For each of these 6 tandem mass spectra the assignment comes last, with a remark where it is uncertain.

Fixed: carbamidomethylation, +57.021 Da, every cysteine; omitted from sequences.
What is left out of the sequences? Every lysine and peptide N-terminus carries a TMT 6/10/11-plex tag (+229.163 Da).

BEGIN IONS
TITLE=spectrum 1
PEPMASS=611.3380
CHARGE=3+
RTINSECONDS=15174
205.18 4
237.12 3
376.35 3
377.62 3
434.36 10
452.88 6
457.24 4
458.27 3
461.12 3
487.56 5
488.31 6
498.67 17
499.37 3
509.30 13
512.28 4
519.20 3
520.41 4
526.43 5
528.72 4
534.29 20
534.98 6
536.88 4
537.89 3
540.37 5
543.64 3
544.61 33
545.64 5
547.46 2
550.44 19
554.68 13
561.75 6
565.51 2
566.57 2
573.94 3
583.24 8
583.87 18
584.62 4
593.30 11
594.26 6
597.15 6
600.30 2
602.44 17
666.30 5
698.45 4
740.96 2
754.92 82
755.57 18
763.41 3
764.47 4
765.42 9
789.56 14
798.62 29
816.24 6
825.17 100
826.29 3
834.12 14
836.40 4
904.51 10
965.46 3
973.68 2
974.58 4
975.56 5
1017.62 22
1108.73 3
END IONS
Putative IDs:
1) AATAPLLEAVDNLSAF, 0.90
Chemical formula: C80[13C]4H135N18[15N]O26
Cleavages seen: 5 of 15
Stretches of unproven order: A1-A4, P5-A9, D11-S14
What each peak is: 765.42 is y7; 544.61 is b4; 583.87 is b10 2+; 798.62 is b14 2+; 834.12 is b15 2+; 789.56 is b14-H2O 2+; 825.17 is b15-H2O 2+; 534.29 is b9 2+ or y5-NH3; 754.92 is b13 2+ or b6; 545.64 is b4 M+1

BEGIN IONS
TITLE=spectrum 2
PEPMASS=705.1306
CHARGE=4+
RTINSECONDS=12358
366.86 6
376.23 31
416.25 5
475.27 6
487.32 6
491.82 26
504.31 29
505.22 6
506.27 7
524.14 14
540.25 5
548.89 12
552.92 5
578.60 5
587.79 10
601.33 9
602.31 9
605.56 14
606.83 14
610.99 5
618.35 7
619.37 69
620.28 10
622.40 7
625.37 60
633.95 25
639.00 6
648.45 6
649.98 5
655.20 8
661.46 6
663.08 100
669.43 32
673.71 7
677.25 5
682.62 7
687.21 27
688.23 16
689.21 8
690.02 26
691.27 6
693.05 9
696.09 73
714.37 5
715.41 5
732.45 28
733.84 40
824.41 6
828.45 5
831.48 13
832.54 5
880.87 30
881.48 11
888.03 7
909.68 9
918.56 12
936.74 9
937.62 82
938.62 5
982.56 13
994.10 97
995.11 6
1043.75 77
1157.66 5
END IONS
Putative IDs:
1) HGEGDQEPGLEPGDIIIVLDQK, 0.99
Chemical formula: C118[13C]8H203N29[15N]2O41
Cleavages seen: 12 of 21
Species: Rattus norvegicus
Stretches of unproven order: H1-E7, G9-L10, P12-D14
What each peak is: 376.23 is y1; 504.31 is y2; 619.37 is y3; 732.45 is y4; 366.86 is y4 2+; 831.48 is y5; 416.25 is y5 2+; 918.56 is y15 2+; 982.56 is b7; 491.82 is b7 2+; 540.25 is b8 2+; 625.37 is b10 2+; 690.02 is b11 2+; 824.41 is b14 2+; 880.87 is b15 2+; 937.62 is b16 2+; 994.10 is b17 2+; 1043.75 is b18 2+; 1157.66 is b20 2+; 487.32 is y2-NH3; 601.33 is y3-H2O; 714.37 is y4-H2O; 909.68 is y15-H2O 2+; 505.22 is y2 M+1; 620.28 is y3 M+1

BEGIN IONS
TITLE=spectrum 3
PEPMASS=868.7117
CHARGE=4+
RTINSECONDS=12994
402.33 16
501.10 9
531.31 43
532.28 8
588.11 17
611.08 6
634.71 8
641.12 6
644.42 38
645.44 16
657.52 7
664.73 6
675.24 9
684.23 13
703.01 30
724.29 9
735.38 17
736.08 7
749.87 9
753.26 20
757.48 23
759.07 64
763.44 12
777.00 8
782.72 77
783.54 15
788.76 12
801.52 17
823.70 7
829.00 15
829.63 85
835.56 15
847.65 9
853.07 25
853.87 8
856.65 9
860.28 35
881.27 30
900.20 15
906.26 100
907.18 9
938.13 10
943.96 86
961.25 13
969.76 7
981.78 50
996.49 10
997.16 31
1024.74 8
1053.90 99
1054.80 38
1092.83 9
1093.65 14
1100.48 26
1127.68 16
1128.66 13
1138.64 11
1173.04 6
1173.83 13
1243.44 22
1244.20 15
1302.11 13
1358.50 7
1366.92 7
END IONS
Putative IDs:
1) LKDCVGSEVENACANPAAGTVILLENLR, 0.90
Chemical formula: C142[13C]8H253N39[15N]2O48S2
Cleavages seen: 11 of 27
Species: Rattus norvegicus
Stretches of unproven order: L1-A12, P16-A18, G19-T20, N26-R28
What each peak is: 402.33 is y3; 531.31 is y4; 644.42 is y5; 757.48 is y6; 969.76 is y8; 1127.68 is y10; 1366.92 is y13; 856.65 is y16 2+; 881.27 is b12 2+; 961.25 is b13 2+; 996.49 is b14 2+; 1053.90 is b15 2+; 1173.04 is b18 2+; 1302.11 is b21 2+; 1358.50 is b22 2+; 847.65 is y16-H2O 2+; 532.28 is y4 M+1; 645.44 is y5 M+1; 1128.66 is y10 M+1

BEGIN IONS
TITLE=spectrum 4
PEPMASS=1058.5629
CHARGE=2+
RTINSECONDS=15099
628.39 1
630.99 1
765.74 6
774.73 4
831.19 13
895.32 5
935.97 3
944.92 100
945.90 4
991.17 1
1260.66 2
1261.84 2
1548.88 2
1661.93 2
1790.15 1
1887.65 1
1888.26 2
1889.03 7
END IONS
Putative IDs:
1) TSIEDQDELSSLLQVPL, 0.60
2) something unlisted, 0.40
What each peak is: 1260.66 is b9; 831.19 is b13 2+

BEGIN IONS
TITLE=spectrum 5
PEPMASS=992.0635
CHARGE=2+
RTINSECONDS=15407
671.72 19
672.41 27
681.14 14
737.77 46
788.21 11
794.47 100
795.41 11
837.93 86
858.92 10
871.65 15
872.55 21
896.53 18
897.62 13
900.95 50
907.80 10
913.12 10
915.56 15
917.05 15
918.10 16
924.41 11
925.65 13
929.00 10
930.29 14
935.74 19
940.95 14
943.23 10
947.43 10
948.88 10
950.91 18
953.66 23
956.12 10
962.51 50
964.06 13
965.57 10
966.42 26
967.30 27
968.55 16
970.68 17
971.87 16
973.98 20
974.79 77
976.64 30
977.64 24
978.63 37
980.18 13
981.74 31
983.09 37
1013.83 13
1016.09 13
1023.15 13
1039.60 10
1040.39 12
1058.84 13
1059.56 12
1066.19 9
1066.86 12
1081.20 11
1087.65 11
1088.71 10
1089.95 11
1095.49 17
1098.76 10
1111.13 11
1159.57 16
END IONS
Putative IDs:
1) DLVILLYETALLSSGF, 0.35
2) something unlisted, 0.65
What each peak is: 924.41 is y9; 1087.65 is y10; 896.53 is b6; 1059.56 is b7; 983.09 is precursor-H2O 2+; 897.62 is b6 M+1; 1088.71 is y10 M+1

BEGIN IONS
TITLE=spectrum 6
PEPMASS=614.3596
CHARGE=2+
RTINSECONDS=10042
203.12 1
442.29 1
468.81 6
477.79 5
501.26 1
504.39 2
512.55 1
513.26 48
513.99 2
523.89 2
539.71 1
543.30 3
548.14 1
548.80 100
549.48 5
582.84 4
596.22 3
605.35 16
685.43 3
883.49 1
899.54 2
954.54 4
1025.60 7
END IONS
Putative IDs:
1) VINEPTAAAL, 0.90
Chemical formula: C52[13C]4H95N12[15N]O17
Cleavages seen: 5 of 9
Species: Rattus norvegicus
Stretches of unproven order: V1-I2, N3-E4, P5-T6, A9-L10
What each peak is: 203.12 is y2; 543.30 is y6; 442.29 is b2; 685.43 is b4; 883.49 is b6; 954.54 is b7; 1025.60 is b8; 605.35 is precursor-H2O 2+

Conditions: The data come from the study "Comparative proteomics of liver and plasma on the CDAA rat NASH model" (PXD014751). This sample is of Rattus norvegicus origin. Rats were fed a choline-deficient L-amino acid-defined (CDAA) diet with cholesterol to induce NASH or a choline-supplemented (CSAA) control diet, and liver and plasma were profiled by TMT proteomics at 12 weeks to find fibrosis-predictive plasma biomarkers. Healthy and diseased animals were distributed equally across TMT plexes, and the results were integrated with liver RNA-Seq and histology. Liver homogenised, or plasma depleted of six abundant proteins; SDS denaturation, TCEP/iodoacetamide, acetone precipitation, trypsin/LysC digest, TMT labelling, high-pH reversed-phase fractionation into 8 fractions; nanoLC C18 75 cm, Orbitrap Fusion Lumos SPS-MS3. Conditions of this sample: strain: Han Wistar (RjHan:WI); time: 12 weeks on diet; diet: CDAA and CSAA animals mixed in one TMT plex. Proteins were subjected to digestion with trypsin. Peptides were fragmented with CID and the spectra were recorded on Orbitrap Fusion Lumos. Low-resolution MS/MS; allow 0.5 m/z on fragment masses.